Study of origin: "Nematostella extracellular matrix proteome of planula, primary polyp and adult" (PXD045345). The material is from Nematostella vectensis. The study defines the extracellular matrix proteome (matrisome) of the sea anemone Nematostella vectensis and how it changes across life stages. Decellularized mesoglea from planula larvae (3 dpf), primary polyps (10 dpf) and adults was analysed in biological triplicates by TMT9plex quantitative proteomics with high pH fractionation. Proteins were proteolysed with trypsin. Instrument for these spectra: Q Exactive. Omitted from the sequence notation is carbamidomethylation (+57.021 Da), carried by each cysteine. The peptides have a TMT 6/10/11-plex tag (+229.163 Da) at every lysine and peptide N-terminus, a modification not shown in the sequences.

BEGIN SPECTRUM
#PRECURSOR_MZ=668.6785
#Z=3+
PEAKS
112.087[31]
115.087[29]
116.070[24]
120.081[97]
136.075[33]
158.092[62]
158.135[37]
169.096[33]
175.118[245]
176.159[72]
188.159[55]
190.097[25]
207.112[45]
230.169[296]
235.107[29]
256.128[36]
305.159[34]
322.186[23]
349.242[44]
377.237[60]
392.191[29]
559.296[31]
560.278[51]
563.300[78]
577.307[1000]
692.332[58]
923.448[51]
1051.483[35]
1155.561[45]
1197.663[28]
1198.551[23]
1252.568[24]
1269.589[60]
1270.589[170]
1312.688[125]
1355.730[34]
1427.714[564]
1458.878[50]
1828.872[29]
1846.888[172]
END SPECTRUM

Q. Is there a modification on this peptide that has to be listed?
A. None to report.

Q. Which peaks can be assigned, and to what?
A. 175.118 = y1, 322.186 = y2, 577.307 = y5, 692.332 = y6, 377.237 = b1, 563.300 = b3, 1197.663 = b6, 1312.688 = b7, 1427.714 = b8, 158.092 = y1-NH3, 305.159 = y2-NH3, 392.191 = y3-NH3, 559.296 = y5-H2O, 560.278 = y5-NH3, 349.242 = a1, 169.096 = int. PA, 207.112 = int. SF-CO, 235.107 = int. SF, 256.128 = int. PAS, 112.087 = imm R-NH3, 120.081 = imm F, 136.075 = imm Y, 230.169 = tag ion

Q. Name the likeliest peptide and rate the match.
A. FGEYNKDDPASFR
Confidence: high, 99%
Other candidates: n/a

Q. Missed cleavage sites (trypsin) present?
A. It contains 1, located after K6.

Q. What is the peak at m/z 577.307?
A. m/z 577.307 represents y5, namely the last 5 residues (PASFR), charge 1+.

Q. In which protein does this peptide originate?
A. Protein transport protein SEC23 (NEMVEDRAFT_v1g187740, A7SB00), residues 560 to 572.